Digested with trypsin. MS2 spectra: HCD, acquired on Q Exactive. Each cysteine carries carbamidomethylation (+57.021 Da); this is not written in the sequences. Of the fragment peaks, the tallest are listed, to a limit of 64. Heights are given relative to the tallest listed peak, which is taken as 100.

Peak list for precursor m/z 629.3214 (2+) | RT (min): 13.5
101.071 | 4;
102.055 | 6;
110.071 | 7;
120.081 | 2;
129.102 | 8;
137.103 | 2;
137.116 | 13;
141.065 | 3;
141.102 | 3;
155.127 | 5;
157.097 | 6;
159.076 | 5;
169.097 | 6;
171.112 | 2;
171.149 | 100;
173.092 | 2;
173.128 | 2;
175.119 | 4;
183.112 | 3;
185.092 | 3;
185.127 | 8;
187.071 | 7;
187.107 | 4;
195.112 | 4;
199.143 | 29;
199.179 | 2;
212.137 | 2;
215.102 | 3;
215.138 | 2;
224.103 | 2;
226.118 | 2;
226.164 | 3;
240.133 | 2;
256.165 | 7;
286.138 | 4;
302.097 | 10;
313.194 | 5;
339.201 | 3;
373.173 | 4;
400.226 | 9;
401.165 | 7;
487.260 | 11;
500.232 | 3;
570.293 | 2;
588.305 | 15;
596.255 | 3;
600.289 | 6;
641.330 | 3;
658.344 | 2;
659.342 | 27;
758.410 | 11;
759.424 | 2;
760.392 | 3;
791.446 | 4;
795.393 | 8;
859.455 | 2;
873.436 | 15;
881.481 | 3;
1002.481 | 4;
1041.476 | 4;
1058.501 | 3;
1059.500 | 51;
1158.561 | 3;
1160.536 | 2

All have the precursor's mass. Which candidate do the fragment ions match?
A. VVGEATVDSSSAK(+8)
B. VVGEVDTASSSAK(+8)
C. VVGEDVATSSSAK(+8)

C, sequence VVGEDVATSSSAK(+8). Count of matched b and y ions: 11 for A, 12 for B and 15 for C.

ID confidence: high
Interpreted peaks: 102.055 = E immonium, 129.102 = int(VG-CO), 137.116 = y1-H2O, 141.065 = int(SA-H2O), 155.127 = y1, 157.097 = int(VG), 159.076 = int(SA), 171.112 = int(VA), 171.149 = a2, 173.092 = int(AT), 187.071 = int(GE), 187.107 = int(DV-CO), 199.143 = b2, 215.102 = int(DV), 226.164 = y2, 256.165 = b3, 286.138 = int(VGE), 302.097 = int(GED), 313.194 = y3, 400.226 = y4, 401.165 = int(VGED), 487.260 = y5, 500.232 = b5, 570.293 = y6-H2O, 588.305 = y6, 641.330 = y7-H2O, 659.342 = y7, 758.410 = y8, 873.436 = y9, 1002.481 = y10, 1059.500 = y11, 1158.561 = y12